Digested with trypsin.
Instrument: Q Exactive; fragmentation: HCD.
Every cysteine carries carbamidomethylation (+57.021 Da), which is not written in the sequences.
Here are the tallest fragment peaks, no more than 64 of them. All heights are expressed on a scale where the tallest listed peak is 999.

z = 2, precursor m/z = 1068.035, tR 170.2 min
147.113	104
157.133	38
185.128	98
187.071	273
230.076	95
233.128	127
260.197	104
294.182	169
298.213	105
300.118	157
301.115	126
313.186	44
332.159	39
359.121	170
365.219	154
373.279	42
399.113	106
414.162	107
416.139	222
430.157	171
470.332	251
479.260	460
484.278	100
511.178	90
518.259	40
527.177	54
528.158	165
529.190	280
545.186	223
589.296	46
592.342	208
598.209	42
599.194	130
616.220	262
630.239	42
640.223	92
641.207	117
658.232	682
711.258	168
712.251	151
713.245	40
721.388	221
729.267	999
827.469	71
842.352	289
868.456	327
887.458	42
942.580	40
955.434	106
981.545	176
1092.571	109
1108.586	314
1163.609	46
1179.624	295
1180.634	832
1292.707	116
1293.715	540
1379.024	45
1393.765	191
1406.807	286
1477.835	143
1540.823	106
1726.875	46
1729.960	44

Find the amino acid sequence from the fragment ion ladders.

The precursor's neutral mass is 2134.055 Da, given m/z 1068.035 and charge 2+.

y ions, from the C-terminus, starting at water plus a proton (19.018):
y1 147.113: +128.095 = K
y2 294.182: +147.069 = F
y3 365.219: +71.037 = A
y4 479.260: +114.041 = N
y5 592.342: +113.082 = L/I
y6 721.388: +129.046 = E
y7 868.456: +147.068 = F
y8 981.545: +113.089 = L/I
y10 1180.634: +199.089 = possibly A + Q
y11 1293.715: +113.081 = L/I
y12 1406.807: +113.092 = L/I
y13 1477.835: +71.028 = A
Difference between MH+ and the last y ion: 657.23 = an unresolved gap

b-ion series, N-terminus onward, starting at 1.007 (a proton):
b(n) 300.118: +299.111 = an unresolved gap
b(n) 414.162: +114.044 = N
b(n) 529.190: +115.028 = D
b(n) 658.232: +129.042 = E
b(n) 729.267: +71.035 = A
b(n) 842.352: +113.085 = L/I
b(n) 955.434: +113.082 = L/I

Partial sequence: [299.111 Da]NDEALL[199.089 Da]LFELNAFK. L stands for leucine or isoleucine, which have the same mass.

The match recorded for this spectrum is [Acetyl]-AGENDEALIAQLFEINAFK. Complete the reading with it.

Gap 299.111 -> [Acetyl]-AGE (299.112)
Gap 199.089 -> AQ (199.096)
Whole peptide: calculated 2134.058 Da, measured 2134.055.

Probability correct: 0.99
Fragment assignments: 147.113 [y1], 157.133 [int AL-CO], 185.128 [int AL], 187.071 [int GE], 230.076 [int ND], 294.182 [y2], 298.213 [int ALI], 300.118 [b3], 301.115 [int GEN], 313.186 [int IAQ], 359.121 [int END], 365.219 [y3], 414.162 [b4], 416.139 [int GEND], 430.157 [int NDEA], 479.260 [y4], 511.178 [b5-H2O], 518.259 [int QLFE], 529.190 [b5], 592.342 [y5], 630.239 [a6], 640.223 [b6-H2O], 641.207 [b6-NH3], 658.232 [b6], 711.258 [b7-H2O], 712.251 [b7-NH3], 721.388 [y6], 729.267 [b7], 842.352 [b8], 868.456 [y7], 955.434 [b9], 981.545 [y8], 1092.571 [y9-NH3], 1163.609 [y10-NH3], 1180.634 [y10], 1293.715 [y11], 1406.807 [y12], 1477.835 [y13]